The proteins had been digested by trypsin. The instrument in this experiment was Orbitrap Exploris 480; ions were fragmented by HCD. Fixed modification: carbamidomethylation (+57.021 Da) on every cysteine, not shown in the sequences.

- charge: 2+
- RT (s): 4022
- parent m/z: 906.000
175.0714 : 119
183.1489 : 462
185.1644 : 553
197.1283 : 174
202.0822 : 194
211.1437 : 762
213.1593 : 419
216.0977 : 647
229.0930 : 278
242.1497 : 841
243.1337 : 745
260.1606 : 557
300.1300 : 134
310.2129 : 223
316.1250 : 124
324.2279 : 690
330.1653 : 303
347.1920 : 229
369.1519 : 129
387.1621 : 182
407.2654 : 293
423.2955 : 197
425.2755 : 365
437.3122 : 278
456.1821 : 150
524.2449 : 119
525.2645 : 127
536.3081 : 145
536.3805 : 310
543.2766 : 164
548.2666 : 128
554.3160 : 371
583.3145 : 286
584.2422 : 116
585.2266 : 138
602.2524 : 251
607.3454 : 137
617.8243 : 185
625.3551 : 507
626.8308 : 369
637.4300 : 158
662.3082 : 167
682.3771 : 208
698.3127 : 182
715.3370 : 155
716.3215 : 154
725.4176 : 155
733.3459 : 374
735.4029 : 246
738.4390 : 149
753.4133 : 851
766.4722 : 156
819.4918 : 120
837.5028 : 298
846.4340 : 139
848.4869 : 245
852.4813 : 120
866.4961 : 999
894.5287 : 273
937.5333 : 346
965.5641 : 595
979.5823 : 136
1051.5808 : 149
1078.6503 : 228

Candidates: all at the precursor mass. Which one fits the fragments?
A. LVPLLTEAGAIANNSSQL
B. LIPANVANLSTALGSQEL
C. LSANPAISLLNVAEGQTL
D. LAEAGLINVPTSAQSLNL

Option A: LVPLLTEAGAIANNSSQL. Matched b and y ions per candidate: 16 for A, 1 for B, 0 for C and 0 for D.

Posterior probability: 99%
Explained peaks: 260.1606 [y2], 347.1920 [y3], 548.2666 [y5], 662.3082 [y6], 733.3459 [y7], 846.4340 [y8], 213.1593 [b2], 310.2129 [b3], 423.2955 [b4], 536.3805 [b5], 637.4300 [b6], 766.4722 [b7], 837.5028 [b8], 894.5287 [b9], 965.5641 [b10], 1078.6503 [b11], 242.1497 [y2-H2O], 243.1337 [y2-NH3], 330.1653 [y3-NH3], 715.3370 [y7-H2O], 716.3215 [y7-NH3], 819.4918 [b8-H2O], 185.1644 [a2], 300.1300 [int. ANN], 316.1250 [int. NNS], 324.2279 [int. PLL], 387.1621 [int. ANNS], 425.2755 [int. PLLT], 554.3160 [int. PLLTE], 625.3551 [int. PLLTEA]